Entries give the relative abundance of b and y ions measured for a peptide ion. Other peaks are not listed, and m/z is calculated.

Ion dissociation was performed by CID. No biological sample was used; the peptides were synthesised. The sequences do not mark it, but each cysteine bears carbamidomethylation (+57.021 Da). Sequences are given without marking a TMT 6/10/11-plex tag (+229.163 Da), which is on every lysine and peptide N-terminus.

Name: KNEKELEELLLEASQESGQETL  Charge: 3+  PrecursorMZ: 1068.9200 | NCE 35
<415.760, 213> [b3++]
<587.428, 213> [b1]
<594.389, 319> [b4++]
<634.304, 319> [y6]
<658.911, 745> [b5++]
<701.471, 319> [b2]
<715.453, 532> [b6++]
<763.347, 319> [y7]
<779.974, 1383> [b7++]
<830.514, 745> [b3]
<844.495, 5532> [b8++]
<891.405, 319> [y8]
<901.037, 10000> [b9++]
<957.579, 8296> [b10++]
<978.437, 638> [y9]
<1014.121, 7023> [b11++]
<1049.475, 319> [y10]
<1078.643, 5213> [b12++]
<1114.161, 4148> [b13++]
<1157.677, 2340> [b14++]
<1178.517, 638> [y11]
<1221.707, 2553> [b15++]
<1286.228, 6597> [b16++]
<1291.601, 532> [y12]
<1316.814, 213> [b5]
<1329.744, 2021> [b17++]
<1358.255, 1383> [b18++]
<1404.685, 213> [y13]
<1422.284, 2340> [b19++]
<1486.805, 958> [b20++]
<1517.769, 106> [y14]

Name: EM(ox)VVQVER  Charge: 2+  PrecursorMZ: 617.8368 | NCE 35
<175.119, 1489> [y1]
<304.162, 1277> [y2]
<359.213, 3191> [b1]
<403.230, 638> [y3]
<438.734, 213> [y7++]
<506.248, 851> [b2]
<531.289, 1489> [y4]
<605.317, 2979> [b3]
<630.357, 2340> [y5]
<704.385, 2554> [b4]
<729.425, 1489> [y6]
<832.444, 3403> [b5]
<876.461, 2340> [y7]
<931.512, 3403> [b6]
<1060.555, 10000> [b7]

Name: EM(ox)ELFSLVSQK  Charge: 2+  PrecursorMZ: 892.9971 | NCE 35
<359.213, 2200> [b1]
<376.276, 3201> [y1]
<504.334, 2000> [y2]
<506.248, 500> [b2]
<575.855, 100> [y8++]
<591.366, 10000> [y3]
<635.291, 2200> [b3]
<690.435, 5000> [y4]
<748.375, 2800> [b4]
<803.519, 3701> [y5]
<895.443, 900> [b5]
<982.475, 1300> [b6]
<1037.619, 5698> [y7]
<1095.559, 1801> [b7]
<1150.703, 4099> [y8]
<1194.628, 3701> [b8]
<1279.746, 1400> [y9]
<1281.660, 800> [b9]
<1409.718, 800> [b10]
<1426.781, 800> [y10]

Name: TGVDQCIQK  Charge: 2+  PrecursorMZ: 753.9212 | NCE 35
<331.218, 600> [b1]
<376.276, 1600> [y1]
<388.239, 700> [b2]
<389.228, 100> [y4++]
<487.308, 1600> [b3]
<504.334, 1801> [y2]
<602.335, 10000> [b4]
<617.418, 900> [y3]
<730.393, 900> [b5]
<777.449, 1000> [y4]
<890.424, 1000> [b6]
<905.508, 6201> [y5]
<1003.508, 1100> [b7]
<1020.535, 1600> [y6]
<1119.603, 300> [y7]
<1131.567, 1200> [b8]
<1176.624, 1200> [y8]

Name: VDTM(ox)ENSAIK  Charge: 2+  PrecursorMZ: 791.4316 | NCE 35
<376.276, 7500> [y1]
<444.266, 10000> [b2]
<761.472, 10000> [y5]
<1138.598, 2500> [y8]
<1206.587, 2500> [b9]